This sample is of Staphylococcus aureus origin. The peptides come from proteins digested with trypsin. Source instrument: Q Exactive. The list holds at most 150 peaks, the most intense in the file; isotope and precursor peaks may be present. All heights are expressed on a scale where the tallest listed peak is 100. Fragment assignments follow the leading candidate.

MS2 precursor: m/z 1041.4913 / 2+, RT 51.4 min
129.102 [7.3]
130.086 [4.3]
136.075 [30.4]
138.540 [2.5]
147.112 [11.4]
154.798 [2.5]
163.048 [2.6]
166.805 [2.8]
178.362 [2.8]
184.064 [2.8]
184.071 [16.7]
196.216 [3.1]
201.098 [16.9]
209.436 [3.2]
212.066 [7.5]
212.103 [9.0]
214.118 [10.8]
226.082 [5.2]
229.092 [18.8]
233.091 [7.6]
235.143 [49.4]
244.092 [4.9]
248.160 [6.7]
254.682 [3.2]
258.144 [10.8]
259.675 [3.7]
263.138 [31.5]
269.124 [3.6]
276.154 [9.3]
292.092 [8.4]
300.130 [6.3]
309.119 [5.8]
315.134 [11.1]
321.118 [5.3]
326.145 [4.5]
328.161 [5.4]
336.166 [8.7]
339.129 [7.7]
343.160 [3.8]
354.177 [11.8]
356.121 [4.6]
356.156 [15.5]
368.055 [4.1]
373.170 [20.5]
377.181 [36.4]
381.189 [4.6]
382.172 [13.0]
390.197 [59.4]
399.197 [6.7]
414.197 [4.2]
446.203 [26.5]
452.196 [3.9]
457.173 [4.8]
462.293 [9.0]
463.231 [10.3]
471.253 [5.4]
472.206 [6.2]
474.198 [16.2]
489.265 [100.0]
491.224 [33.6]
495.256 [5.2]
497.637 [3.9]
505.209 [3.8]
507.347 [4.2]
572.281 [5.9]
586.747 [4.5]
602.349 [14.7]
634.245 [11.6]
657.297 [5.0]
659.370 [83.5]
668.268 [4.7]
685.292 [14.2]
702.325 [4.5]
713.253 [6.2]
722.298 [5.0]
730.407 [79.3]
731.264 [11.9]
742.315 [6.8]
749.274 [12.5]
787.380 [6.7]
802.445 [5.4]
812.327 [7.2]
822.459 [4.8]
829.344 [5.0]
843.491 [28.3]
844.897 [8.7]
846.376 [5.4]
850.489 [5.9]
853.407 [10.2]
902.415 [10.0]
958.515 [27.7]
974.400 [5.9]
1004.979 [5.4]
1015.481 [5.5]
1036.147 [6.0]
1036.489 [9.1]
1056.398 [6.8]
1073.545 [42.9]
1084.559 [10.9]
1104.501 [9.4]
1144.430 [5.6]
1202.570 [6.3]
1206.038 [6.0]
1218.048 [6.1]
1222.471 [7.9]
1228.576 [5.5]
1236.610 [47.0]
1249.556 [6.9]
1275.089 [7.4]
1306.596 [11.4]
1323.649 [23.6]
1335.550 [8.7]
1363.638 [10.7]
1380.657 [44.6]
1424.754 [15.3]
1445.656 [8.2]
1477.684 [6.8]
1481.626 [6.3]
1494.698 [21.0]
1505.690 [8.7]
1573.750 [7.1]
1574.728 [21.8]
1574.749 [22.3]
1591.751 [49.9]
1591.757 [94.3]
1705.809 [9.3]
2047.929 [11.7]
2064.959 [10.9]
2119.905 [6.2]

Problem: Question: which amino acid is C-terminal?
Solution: It is lysine (K).

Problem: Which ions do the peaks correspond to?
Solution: y1-18 at 129.102; y1-17 at 130.086; Imm-Y at 136.075; y1 at 147.112; int NN-28 at 201.098; int NP at 212.103; int VN at 214.118; int NE-18 at 226.082; int NN at 229.092; a2 at 235.143; int NE at 244.092; y2-18 at 258.144; b2 at 263.138; int PNG at 269.124; y2 at 276.154; int NNP at 326.145; int VNN at 328.161; int VNE at 343.160; int PNGS at 356.156; y3-17 at 373.170; b3 at 377.181; y3 at 390.197; a4 at 463.231; y4-18 at 471.253; b4-17 at 474.198; y4 at 489.265; b4 at 491.224; y5 at 602.349; int PNGSYD at 634.245; y6 at 659.370; b6-17 at 685.292; b6 at 702.325; y7 at 730.407; b7-17 at 742.315; y15-18^2 at 787.380; b8-17 at 829.344; y8 at 843.491; y16-17^2 at 844.897; b8 at 846.376; y16^2 at 853.407; y9 at 958.515; y10 at 1073.545; b11-17 at 1222.471; y11 at 1236.610; y12 at 1323.649; b12-17 at 1335.550; y13-17 at 1363.638; y13 at 1380.657; y14-17 at 1477.684; y14 at 1494.698; y15-18 at 1573.750; y15-17 at 1574.728; y15 at 1591.757; y16 at 1705.809

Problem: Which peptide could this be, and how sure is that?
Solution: YVNNPNGSYDDIAGIVNEK - 0.99

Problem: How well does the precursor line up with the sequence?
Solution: The theoretical value, m/z 1041.4924, yields a relative error of -1.0 ppm.

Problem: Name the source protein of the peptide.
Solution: Phosphoribosylformylglycinamidine synthase subunit PurQ (purQ, P65904), residues 166 to 184.

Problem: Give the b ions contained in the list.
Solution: b2, b3, b4, b6 and b8.